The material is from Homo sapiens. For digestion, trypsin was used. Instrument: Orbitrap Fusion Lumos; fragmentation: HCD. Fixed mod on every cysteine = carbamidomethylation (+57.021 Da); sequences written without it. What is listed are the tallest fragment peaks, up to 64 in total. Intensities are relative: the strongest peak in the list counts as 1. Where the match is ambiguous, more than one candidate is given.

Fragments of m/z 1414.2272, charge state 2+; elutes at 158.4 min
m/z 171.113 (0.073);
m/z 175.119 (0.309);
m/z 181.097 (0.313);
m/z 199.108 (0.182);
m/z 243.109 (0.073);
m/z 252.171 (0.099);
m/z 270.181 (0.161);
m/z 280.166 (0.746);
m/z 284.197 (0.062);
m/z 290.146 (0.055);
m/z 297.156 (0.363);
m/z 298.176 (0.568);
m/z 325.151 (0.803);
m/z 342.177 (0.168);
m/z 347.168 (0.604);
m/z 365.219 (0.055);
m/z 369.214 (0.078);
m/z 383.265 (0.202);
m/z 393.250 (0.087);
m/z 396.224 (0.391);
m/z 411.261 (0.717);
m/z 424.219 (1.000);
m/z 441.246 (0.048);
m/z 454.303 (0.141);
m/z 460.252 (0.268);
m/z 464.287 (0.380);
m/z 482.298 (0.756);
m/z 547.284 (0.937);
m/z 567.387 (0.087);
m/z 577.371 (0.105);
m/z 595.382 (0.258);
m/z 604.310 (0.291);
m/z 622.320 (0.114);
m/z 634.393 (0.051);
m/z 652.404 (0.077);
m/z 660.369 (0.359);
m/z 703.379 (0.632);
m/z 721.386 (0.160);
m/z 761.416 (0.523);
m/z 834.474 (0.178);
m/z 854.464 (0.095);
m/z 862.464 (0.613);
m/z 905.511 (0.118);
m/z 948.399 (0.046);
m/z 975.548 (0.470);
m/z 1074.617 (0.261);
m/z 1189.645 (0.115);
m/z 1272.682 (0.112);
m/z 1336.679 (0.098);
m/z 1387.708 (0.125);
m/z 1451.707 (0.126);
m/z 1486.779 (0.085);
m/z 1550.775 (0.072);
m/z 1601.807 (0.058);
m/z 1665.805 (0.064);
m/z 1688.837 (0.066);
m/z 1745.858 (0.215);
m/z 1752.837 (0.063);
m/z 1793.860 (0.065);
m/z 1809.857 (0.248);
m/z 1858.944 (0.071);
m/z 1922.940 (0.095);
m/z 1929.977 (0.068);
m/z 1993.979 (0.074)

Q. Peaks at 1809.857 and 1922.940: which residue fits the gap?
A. The match is leucine or isoleucine (L/I): gap 113.083, residue mass 113.084.

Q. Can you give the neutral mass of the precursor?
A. 2826.440 Da, found by subtracting 1.00728 from the m/z and multiplying the difference by 2.

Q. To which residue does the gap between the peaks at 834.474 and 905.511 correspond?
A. The gap amounts to 71.037; the matching residue is alanine (A) at residue mass 71.037.

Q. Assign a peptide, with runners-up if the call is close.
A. [-17.0265]-QNVVPTVLALGSDVDM[+15.9949]DVLTTLSLGDR
Confidence in the match: very strong
Next best: none close

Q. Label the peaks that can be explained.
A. 175.119 -> y1, 290.146 -> y2, 347.168 -> y3, 460.252 -> y4, 547.284 -> y5, 660.369 -> y6, 761.416 -> y7, 862.464 -> y8, 975.548 -> y9, 1074.617 -> y10, 1189.645 -> y11, 1336.679 -> y12, 1451.707 -> y13, 1550.775 -> y14, 1665.805 -> y15, 1752.837 -> y16, 1809.857 -> y17, 1922.940 -> y18, 1993.979 -> y19, 325.151 -> b3, 424.219 -> b4, 622.320 -> b6, 721.386 -> b7, 834.474 -> b8, 905.511 -> b9, 1272.682 -> y12-CH4SO, 1387.708 -> y13-CH4SO, 1486.779 -> y14-CH4SO, 1601.807 -> y15-CH4SO, 1688.837 -> y16-CH4SO, 1745.858 -> y17-CH4SO, 1858.944 -> y18-CH4SO, 1929.977 -> y19-CH4SO, 604.310 -> b6-H2O, 703.379 -> b7-H2O, 297.156 -> a3, 396.224 -> a4, 171.113 -> internal-LG, 181.097 -> internal-PT-H2O, 199.108 -> internal-PT, 280.166 -> internal-VPT-H2O, 284.197 -> internal-VLA, 298.176 -> internal-VPT, 411.261 -> internal-PTVL, 482.298 -> internal-PTVLA, 595.382 -> internal-PTVLAL

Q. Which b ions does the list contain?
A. b3, b4, b6, b7, b8 and b9.

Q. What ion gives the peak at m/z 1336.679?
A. m/z 1336.679 is y12: the last 12 residues (MDVLTTLSLGDR), charge 1+.

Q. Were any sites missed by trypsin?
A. No missed cleavages.

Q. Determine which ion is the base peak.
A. The peak at m/z 424.219 belongs to b4, i.e. the first 4 residues (QNVV), charge 1+.